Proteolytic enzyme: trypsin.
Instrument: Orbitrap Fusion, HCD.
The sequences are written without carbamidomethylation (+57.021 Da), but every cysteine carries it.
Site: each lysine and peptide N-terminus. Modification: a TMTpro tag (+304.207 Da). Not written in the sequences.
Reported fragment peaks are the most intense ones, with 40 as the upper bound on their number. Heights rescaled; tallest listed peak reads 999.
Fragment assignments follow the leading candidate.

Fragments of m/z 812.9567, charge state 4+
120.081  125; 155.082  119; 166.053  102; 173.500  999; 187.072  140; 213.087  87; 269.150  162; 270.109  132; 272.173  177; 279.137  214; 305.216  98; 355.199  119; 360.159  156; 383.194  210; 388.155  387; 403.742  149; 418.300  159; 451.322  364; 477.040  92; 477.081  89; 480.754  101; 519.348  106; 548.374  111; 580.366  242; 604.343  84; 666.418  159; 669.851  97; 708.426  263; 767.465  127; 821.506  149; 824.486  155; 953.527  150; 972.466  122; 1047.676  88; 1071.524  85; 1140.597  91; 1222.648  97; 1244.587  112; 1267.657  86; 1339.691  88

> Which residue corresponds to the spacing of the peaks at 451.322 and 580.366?
With a residue mass of 129.043, glutamate (E) matches the gap of 129.044.

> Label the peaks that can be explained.
- y1+, 451.322
- y2+, 580.366
- y3+, 708.426
- y4+, 821.506
- y6+, 1047.676
- b1+, 418.300
- b2+, 519.348
- b3+, 666.418
- b4+, 767.465
- b5+, 824.486
- b6+, 953.527
- b9+, 1267.657
- PGD internal, 270.109
- PGVE internal, 383.194
- imm F, 120.081
- whole tag, 305.216

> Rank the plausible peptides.
ITFTGEADQAPGVEPGDIVLLLQEK - high, 99%

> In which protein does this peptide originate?
DnaJ homolog subfamily A member 2 (Dnaja2, Q9QYJ0), residues 231 to 255.

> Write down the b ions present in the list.
b1, b2, b3, b4, b5, b6 and b9.